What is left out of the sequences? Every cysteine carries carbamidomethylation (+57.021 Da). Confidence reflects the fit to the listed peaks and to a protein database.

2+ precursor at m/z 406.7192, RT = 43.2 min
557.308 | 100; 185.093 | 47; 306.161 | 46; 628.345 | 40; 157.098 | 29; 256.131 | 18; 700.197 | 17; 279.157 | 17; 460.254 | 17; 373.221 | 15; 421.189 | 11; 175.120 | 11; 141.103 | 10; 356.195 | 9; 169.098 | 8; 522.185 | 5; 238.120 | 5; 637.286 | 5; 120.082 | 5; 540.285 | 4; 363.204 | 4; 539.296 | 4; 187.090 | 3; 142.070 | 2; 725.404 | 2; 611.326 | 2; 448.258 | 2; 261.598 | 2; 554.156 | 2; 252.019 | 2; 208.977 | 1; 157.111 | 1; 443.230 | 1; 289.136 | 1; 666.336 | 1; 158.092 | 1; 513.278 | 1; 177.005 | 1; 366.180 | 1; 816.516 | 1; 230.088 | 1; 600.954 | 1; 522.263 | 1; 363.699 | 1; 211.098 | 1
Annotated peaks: y1+ 175.120, y3+ 373.221, y4+ 460.254, y5+ 557.308, y5++ 279.157, y6+ 628.345, y7+ 725.404, y7++ 363.204, b2+ 185.093, b3+ 256.131, y1-H2O+ 157.111, y1-NH3+ 158.092, y3-NH3+ 356.195, y4-NH3+ 443.230, y5-H2O+ 539.296, y5-NH3+ 540.285, y6-NH3++ 306.161, b3-H2O+ 238.120, a2+ 157.098, internal PA-CO 141.103, internal PA 169.098
Best hit: SPAPSPTR (very high)
Modified residues: none
Backbone bonds with an ion: 6 of 7
Neutral mass: 811.424 Da

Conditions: The biological source of the sample is Homo sapiens. The experiment used HCD for fragmentation.